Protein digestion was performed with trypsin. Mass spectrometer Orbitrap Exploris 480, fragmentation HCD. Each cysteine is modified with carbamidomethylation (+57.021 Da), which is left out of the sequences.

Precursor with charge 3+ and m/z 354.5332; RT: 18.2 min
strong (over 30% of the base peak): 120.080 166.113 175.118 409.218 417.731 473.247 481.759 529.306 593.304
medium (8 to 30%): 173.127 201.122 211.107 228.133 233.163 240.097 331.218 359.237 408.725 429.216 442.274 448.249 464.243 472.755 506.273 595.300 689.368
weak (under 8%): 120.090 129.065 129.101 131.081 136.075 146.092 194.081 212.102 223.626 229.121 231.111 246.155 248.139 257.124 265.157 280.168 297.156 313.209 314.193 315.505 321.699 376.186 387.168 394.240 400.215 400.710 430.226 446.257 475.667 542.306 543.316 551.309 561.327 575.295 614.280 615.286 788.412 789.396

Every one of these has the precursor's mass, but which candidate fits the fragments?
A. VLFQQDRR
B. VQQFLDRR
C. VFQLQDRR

B = VQQFLDRR.

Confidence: almost certain, 99%
Assignments: 120.08 (F immonium), 166.11 (y2²⁺), 175.12 (y1), 211.11 (b2-NH3), 223.63 (y3²⁺), 228.13 (b2), 257.12 (int QQ), 280.17 (y4²⁺), 313.21 (y2-H2O), 314.19 (y2-NH3), 331.22 (y2), 376.19 (int FLD), 408.73 (y6-H2O²⁺), 409.22 (y6-NH3²⁺), 417.73 (y6²⁺), 429.22 (y3-NH3), 472.76 (y7-H2O²⁺), 473.25 (y7-NH3²⁺), 481.76 (y7²⁺), 542.31 (y4-NH3), 689.37 (y5-NH3)